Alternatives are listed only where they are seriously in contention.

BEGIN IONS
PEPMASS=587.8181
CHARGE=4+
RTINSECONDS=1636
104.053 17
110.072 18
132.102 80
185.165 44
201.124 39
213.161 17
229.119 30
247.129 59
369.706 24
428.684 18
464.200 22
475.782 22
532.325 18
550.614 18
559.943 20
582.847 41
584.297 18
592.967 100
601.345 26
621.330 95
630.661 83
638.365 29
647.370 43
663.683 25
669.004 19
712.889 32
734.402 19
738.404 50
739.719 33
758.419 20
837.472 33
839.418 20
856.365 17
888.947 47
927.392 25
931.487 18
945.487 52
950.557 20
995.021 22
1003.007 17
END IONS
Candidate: VLGHKDYDEVVHRNNLVLDI
Confidence: probable
Monoisotopic mass: 2347.2284 Da
Error: +6.3 ppm
Matched intensity: 45%
Backbone bonds with an ion: 6 of 19
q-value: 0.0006
Protein match: Glutamate 5-kinase (proB, A0A1M6FHX1)
Neutral mass: 2347.243 Da
Identified fragments: H immonium at 110.07, y(1) at 132.10, a(2) at 185.17, b(2) at 213.16, y(2)-H2O at 229.12, y(2) at 247.13, b(15)+++ at 592.97, b(16)+++ at 630.66, b(17)+++ at 663.68, b(19)+++ at 739.72, b(15)++ at 888.95, b(16)++ at 945.49, b(17)++ at 995.02

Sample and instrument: This sample is of Desulfofundulus sp. TPOSR origin. Sample conditions: strain: TPOSR (DSM 110707); genome: GCF_011393055.1; material: cells; treatment: lactate (20 mM) as electron donor; time: mid-exponential phase. Enzymatic digestion was performed using trypsin. How were the spectra acquired? On Orbitrap Exploris 480, using HCD.